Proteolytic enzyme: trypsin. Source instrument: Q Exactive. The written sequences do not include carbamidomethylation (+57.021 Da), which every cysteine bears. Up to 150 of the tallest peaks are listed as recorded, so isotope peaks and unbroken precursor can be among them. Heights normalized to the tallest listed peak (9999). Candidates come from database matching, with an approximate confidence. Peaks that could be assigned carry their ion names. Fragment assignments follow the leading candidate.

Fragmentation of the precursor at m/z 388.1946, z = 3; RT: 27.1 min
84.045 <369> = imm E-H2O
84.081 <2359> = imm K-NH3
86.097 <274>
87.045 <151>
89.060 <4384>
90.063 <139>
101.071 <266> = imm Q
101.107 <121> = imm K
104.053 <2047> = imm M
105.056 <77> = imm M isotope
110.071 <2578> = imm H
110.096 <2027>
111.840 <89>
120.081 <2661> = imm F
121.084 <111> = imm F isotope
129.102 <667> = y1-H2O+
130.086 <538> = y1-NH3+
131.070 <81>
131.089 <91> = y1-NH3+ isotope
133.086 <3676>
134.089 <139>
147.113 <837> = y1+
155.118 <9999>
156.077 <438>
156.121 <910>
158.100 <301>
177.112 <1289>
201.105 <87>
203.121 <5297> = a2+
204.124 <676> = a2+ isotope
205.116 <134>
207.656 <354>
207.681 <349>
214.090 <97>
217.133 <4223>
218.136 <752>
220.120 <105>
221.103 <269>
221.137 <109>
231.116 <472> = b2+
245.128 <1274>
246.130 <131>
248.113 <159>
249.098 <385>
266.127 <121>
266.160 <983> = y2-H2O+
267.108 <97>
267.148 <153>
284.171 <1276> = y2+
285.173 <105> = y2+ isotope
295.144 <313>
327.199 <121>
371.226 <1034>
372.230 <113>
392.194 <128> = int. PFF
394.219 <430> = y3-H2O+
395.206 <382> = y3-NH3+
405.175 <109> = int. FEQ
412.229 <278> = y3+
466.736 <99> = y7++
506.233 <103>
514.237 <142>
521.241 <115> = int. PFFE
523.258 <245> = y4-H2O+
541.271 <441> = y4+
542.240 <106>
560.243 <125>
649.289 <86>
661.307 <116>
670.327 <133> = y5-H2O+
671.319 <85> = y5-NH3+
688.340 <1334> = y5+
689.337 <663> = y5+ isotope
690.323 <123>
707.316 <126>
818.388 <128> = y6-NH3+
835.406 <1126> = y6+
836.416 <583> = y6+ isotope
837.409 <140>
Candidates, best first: {"VMPFFEQHK": "99%"}
Modifications: none
Formula: C55H79N13O13S
Bonds covered: 7 of 8
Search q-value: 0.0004